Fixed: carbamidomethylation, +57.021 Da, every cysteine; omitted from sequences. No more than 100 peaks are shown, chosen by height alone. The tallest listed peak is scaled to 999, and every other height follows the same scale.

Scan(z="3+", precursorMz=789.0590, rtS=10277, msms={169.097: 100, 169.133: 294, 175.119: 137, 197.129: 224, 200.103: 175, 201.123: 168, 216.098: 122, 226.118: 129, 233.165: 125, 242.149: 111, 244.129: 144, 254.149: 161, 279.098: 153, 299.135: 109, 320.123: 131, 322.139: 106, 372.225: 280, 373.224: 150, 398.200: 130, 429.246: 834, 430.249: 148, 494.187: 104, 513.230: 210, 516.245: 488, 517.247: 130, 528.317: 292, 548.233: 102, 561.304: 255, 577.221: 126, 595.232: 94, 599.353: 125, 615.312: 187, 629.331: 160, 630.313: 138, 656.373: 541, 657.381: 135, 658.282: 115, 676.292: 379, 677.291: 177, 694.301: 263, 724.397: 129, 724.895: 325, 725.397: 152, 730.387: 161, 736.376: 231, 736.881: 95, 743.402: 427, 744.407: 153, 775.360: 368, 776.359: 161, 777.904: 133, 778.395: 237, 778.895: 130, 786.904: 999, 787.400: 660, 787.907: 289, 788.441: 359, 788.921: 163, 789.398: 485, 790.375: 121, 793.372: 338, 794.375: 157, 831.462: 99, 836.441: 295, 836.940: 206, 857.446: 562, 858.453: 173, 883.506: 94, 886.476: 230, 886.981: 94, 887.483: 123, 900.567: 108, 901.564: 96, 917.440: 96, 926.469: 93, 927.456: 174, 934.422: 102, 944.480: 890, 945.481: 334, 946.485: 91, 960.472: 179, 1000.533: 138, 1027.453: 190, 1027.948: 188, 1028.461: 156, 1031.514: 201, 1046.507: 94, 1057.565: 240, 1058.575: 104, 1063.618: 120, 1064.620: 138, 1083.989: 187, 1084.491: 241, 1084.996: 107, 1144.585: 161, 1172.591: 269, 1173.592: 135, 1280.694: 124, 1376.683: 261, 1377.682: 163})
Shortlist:
#1 YDSQTVVPVGFDLSNSGAVGPGAK, 99%
Modifications: none; Chemical formula: C104H161N27O36; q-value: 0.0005; Neutral mass: 2364.155 Da; Order not fixed by the main ion series: Y1-D2, P8-V9, P21-K24
Fragment assignments:
786.904	y17++
944.480	y11
429.246	y5
787.400	y17++ isotope
857.446	y10
656.373	y8
516.245	int(PVGFD)
743.402	y9
676.292	b6-H2O
775.360	b7-H2O
793.372	b7
945.481	y11 isotope
836.441	y18++
169.133	int(VP-CO)
528.317	y6
787.907	y17++ 2nd isotope
372.225	y4
1172.591	y13
694.301	b6
1376.683	y15
1057.565	y12
778.395	y17-NH3++
197.129	int(VP)
836.940	y18++ isotope
677.291	b6-H2O isotope
927.456	y11-NH3
858.453	y10 isotope
201.123	y2-NH3
1377.682	y15 isotope
254.149	int(PVG)
776.359	b7-H2O isotope
629.331	int(PVGFDL)
794.375	b7 isotope
744.407	y9 isotope
279.098	b2
373.224	y4 isotope
430.249	y5 isotope
1000.533	y21++
657.381	y8 isotope
1173.592	y13 isotope
777.904	y17-H2O++
320.123	int(GFD)
778.895	y17-NH3++ isotope
517.247	int(PVGFD) isotope
226.118	int(PGA)
577.221	b5-H2O
599.353	y7
216.098	int(SQ)
494.187	b4
1058.575	y12 isotope
595.232	b5
1046.507	b10
926.469	y11-H2O
946.485	y11 2nd isotope

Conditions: Experimental condition: organism: Synechococcus; treatment: cyanophage infection. The sample was digested using trypsin. Acquisition: HCD on Q Exactive.